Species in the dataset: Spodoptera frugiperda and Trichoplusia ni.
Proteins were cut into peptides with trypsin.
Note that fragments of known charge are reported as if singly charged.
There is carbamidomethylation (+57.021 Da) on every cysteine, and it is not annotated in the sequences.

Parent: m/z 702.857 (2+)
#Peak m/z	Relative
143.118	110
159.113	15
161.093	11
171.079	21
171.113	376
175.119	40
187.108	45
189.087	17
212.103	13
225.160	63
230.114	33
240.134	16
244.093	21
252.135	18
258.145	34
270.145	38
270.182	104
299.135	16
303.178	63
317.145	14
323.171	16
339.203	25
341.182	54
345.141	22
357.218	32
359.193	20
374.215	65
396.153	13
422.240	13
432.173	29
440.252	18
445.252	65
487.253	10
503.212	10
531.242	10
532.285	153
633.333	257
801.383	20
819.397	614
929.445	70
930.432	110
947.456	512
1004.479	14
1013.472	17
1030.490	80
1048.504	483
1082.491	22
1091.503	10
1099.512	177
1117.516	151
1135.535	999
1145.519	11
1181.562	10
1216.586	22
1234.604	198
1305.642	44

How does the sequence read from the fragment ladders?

The precursor m/z of 702.857 at charge 2+ translates to a neutral mass of 1403.699 Da.

The y ions, taken from the C-terminus, build up from water plus a proton (19.018):
y1 175.119: +156.101 = R
y? 303.178: +128.059 = a gap that may be Q, or A + G (this step gives no order)
y? 374.215: +71.037 = A
y? 445.252: +71.037 = A
y? 532.285: +87.033 = S
y? 633.333: +101.048 = T
y? 819.397: +186.064 = a gap that may be W, or A + D, or E + G (this step gives no order)
y? 947.456: +128.059 = Q
y? 1048.504: +101.048 = T
y? 1135.535: +87.031 = S
y? 1234.604: +99.069 = V
y? 1305.642: +71.038 = A
Step from the final y ion to the whole peptide (MH+): 99.06 = V

b series | from N-terminus | start H+ (1.007):
b2 171.113: +170.106 = a gap that may be A + V, or G + L/I (this step gives no order)
b3 270.182: +99.069 = V
b4 357.218: +87.036 = S

Sequence with mass gaps: VAVSTQ[186.064 Da]TSAA[128.059 Da]R.

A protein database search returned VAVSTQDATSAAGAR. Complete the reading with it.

The gap of 186.064 is DA, calculated 186.064.
The gap of 128.059 is GA, calculated 128.059.
The peptide's calculated mass is 1403.700 Da.

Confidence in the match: 0.99
Peak labels:
  175.119 y1+
  303.178 y3+
  374.215 y4+
  445.252 y5+
  532.285 y6+
  633.333 y7+
  819.397 y9+
  947.456 y10+
  1048.504 y11+
  1135.535 y12+
  1234.604 y13+
  1305.642 y14+
  171.113 b2+
  270.182 b3+
  357.218 b4+
  801.383 y9-H2O+
  929.445 y10-H2O+
  930.432 y10-NH3+
  1030.490 y11-H2O+
  1117.516 y12-H2O+
  1216.586 y13-H2O+
  339.203 b4-H2O+
  440.252 b5-H2O+
  143.118 a2+
  159.113 int VS-CO
  161.093 int ST-CO
  171.079 int ST-H2O
  187.108 int VS
  189.087 int ST
  212.103 int TQ-H2O
  230.114 int TQ
  240.134 int AVS-H2O
  244.093 int QD
  258.145 int AVS
  299.135 int STQ-H2O
  317.145 int STQ
  345.141 int TQD
  359.193 int AVST
  432.173 int STQD